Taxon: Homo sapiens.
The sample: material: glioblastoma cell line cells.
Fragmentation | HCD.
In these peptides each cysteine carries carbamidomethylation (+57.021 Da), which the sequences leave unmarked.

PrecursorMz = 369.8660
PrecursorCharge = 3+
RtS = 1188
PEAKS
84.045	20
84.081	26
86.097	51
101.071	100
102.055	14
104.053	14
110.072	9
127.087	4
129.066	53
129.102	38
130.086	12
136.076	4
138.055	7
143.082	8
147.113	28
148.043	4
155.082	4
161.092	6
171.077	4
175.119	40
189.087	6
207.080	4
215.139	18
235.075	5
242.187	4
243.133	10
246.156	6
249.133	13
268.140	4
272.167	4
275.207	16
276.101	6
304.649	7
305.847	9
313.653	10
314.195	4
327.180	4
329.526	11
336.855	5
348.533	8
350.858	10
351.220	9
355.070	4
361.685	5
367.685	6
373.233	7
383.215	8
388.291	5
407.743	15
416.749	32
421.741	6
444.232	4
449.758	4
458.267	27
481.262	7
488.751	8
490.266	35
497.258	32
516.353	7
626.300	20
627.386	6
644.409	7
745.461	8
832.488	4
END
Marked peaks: 84.045 imm. Q-NH3; 84.081 imm. K-NH3; 86.097 imm. L/I; 101.071 a2; 104.053 imm. M; 129.066 b2; 129.102 y1-H2O; 130.086 y1-NH3; 147.113 y1; 161.092 internal ST-CO; 171.077 internal ST-H2O; 189.087 internal ST; 207.080 internal M(ox)S-CO; 235.075 internal M(ox)S; 242.187 internal IK; 275.207 y2; 276.101 b3; 314.195 y5-NH3(2+); 327.180 y8(3+); 348.533 prec-CH4SO(3+); 350.858 y9(3+); 373.233 y6(2+); 388.291 y3; 407.743 y7-H2O(2+); 416.749 y7(2+); 458.267 y8-CH4SO(2+); 481.262 y8-H2O(2+); 490.266 y8(2+); 516.353 y4; 627.386 y5-NH3; 644.409 y5; 745.461 y6; 832.488 y7
Candidate: GAM(ox)STQQIKK [99%]
Modified residues: oxidation on M3 | Elemental formula: C45H82N14O16S | Backbone bonds with an ion: 9 of 9 | Protein: Alanine--tRNA ligase, cytoplasmic (AARS1, P49588) | Protein positions: 642-651 | Observed mass: 1106.576 Da